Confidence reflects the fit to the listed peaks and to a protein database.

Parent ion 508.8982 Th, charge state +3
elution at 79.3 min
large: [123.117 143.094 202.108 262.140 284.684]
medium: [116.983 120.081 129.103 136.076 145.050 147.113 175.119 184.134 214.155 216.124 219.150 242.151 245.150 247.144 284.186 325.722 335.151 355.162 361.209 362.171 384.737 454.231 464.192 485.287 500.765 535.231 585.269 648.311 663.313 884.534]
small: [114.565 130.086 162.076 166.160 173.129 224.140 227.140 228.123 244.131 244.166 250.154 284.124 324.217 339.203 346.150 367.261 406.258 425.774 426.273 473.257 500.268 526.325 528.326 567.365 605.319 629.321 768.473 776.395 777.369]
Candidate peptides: {"DPAAVMYELAEC[Carbamidomethyl]R": "99%"}
Mods: carbamidomethylation on C12; Molecular formula: C64H101N17O22S2; Calculated mass: 1523.6749 Da; Precursor error: -1.4 ppm; Intensity explained: 15%; Bonds covered: 9 of 12; Source protein: Ribulose bisphosphate carboxylase small subunit (rbcS, P24395); Position in protein: 60-72; Taxon: Ectocarpus siliculosus; Neutral mass: 1523.673 Da
Identified fragments: 136.076 = imm(Y), 175.119 = y1, 284.124 = b3, 335.151 = y2, 355.162 = b4, 454.231 = b5, 464.192 = y3, 535.231 = y4, 585.269 = b6, 648.311 = y5

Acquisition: The specimen is from Ectocarpus siliculosus. The sample: strain: Ec32; material: histones from isolated nuclei; extract: acid-extracted histones, SDS-PAGE gel band, protease digest. The enzyme used for digestion was trypsin. Recorded with HCD fragmentation (instrument: Q Exactive HF-X).